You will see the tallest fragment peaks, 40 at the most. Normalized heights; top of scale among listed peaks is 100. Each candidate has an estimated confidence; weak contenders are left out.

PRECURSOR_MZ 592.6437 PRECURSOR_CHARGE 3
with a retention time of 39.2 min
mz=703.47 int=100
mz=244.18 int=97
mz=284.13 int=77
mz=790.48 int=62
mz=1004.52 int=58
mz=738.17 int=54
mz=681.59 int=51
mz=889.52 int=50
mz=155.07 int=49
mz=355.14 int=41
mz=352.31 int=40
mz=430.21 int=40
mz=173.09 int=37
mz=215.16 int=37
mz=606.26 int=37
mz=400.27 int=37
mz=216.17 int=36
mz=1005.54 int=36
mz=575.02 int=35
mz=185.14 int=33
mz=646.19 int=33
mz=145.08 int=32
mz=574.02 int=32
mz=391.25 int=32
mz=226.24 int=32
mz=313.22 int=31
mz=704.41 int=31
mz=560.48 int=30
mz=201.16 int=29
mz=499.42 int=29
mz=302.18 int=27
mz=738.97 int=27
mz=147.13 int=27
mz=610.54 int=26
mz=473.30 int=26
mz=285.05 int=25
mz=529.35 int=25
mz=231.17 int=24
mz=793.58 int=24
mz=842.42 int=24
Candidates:
* ATEIAASKDVSPSQFPK (99%)
Calculated mass: 1774.9101 Da; Matched intensity: 64%; Backbone bonds with an ion: 13 of 16; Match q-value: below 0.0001; Source protein: Nascent polypeptide-associated complex subunit alpha, muscle-specific form (Naca, P70670); Protein positions: 919-935; Organism: Mus musculus; Observed mass: 1774.909 Da
Marked peaks:
147.13: y1
244.18: y2
391.25: y3
606.26: y5
703.47: y6
352.31: y6^2
790.48: y7
889.52: y8
1004.52: y9
610.54: y11^2
646.19: y12^2
681.59: y13^2
738.17: y14^2
173.09: b2
302.18: b3
226.24: y2-H2O
793.58: y15-H2O^2
155.07: b2-H2O
284.13: b3-H2O
145.08: a2
704.41: y6 13C
1005.54: y9 13C

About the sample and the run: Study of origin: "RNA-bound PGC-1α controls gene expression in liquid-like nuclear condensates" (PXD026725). The sample derives from Mus musculus. Digestion enzyme: trypsin. Fragment m/z values are accurate only to about 0.5.